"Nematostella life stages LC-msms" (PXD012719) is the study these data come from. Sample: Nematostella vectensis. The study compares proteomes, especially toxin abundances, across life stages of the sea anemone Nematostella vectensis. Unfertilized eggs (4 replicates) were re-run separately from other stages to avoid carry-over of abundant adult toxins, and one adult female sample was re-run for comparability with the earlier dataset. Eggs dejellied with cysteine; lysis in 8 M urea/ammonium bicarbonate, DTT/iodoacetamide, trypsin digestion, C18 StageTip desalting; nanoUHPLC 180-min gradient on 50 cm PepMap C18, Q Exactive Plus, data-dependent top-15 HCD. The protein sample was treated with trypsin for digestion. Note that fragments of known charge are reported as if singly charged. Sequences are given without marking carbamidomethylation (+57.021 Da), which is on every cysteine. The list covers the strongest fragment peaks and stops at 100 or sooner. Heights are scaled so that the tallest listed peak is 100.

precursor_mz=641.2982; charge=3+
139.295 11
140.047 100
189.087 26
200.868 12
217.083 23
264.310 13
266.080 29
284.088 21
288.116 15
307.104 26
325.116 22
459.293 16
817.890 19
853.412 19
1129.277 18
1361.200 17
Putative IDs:
* SEAMETDQANEEKPSKK, weak
Neutral mass: 1920.873 Da
Ion assignments: 459.293 y4 | 817.890 y14++ | 853.412 y15++ | 217.083 b2 | 288.116 b3 | 189.087 a2